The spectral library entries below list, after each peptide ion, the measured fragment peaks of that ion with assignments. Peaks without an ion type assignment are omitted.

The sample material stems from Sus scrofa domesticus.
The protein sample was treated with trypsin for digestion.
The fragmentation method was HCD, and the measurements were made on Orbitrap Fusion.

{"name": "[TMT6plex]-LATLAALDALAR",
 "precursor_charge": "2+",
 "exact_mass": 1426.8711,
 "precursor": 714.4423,
 "msms": [[175.12, 27, "y1"], [230.17, 100, "intact tag"], [315.26, 13, "a1"], [343.25, 26, "b1"], [414.29, 17, "b2"], [430.28, 32, "y4"], [515.34, 13, "b3"], [628.42, 17, "b4"], [699.46, 13, "b5"], [770.50, 15, "b6"], [800.46, 7, "y8"], [998.61, 11, "b8"], [1014.59, 8, "y10"], [1069.64, 5, "b9"], [1085.63, 12, "y11"]]}
Confidence: almost certain

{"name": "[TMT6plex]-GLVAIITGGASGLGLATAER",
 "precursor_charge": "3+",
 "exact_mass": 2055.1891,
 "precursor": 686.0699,
 "msms": [[102.05, 4, "imm E"], [158.09, 4, "y1-NH3"], [159.08, 7, "TG internal"], [175.12, 22, "y1"], [197.13, 4, "IT-H2O internal"], [198.09, 4, "TGG-H2O internal"], [215.14, 12, "IT internal"], [216.10, 16, "TGG internal"], [228.13, 3, "GLG internal"], [230.17, 22, "intact tag"], [287.13, 4, "y2-NH3"], [372.28, 3, "a2"], [375.20, 3, "y3"], [400.28, 11, "b2"], [471.35, 4, "a3"], [476.25, 9, "y4"], [499.34, 25, "b3"], [542.39, 3, "a4"], [547.28, 16, "y5"], [570.38, 90, "b4"], [655.47, 9, "a5"], [660.37, 9, "y6"], [683.46, 100, "b5"], [717.39, 45, "y7"], [796.55, 32, "b6"], [830.47, 9, "y8"], [887.49, 25, "y9"], [897.60, 7, "b7"], [974.52, 23, "y10"], [1011.64, 7, "b9"], [1045.56, 4, "y11"], [1102.58, 6, "y12"], [1159.60, 12, "y13"], [1260.65, 5, "y14"], [1261.65, 5, "y14 isotope"]]}
Confidence: almost certain

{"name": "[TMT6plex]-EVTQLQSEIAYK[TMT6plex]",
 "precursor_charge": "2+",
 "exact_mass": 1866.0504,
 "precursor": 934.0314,
 "msms": [[136.08, 10, "imm Y"], [230.17, 100, "intact tag"], [331.22, 22, "a1"], [359.21, 62, "b1"], [376.28, 47, "y1"], [430.29, 15, "a2"], [458.28, 38, "b2"], [539.34, 33, "y2"], [541.32, 5, "b3-H2O"], [559.33, 24, "b3"], [610.38, 36, "y3"], [659.39, 12, "a4"], [669.38, 8, "b4-H2O"], [687.39, 45, "b4"], [723.46, 18, "y4"], [772.47, 5, "a5"], [800.47, 26, "b5"], [852.50, 10, "y5"], [900.53, 4, "a6"], [925.02, 8, "precursor-H2O^2+"], [925.52, 12, "precursor-NH3^2+"], [928.53, 20, "b6"], [939.53, 23, "y6"], [1015.56, 8, "b7"], [1049.58, 4, "y7-H2O"], [1050.57, 6, "y7-NH3"], [1067.59, 18, "y7"], [1116.61, 4, "a8"], [1126.59, 5, "b8-H2O"], [1127.59, 5, "b8-H2O isotope"], [1144.60, 15, "b8"], [1180.68, 10, "y8"], [1257.69, 9, "b9"], [1308.73, 5, "y9"], [1328.72, 5, "b10"], [1409.78, 5, "y10"], [1410.78, 6, "y10 isotope"]]}
Confidence: almost certain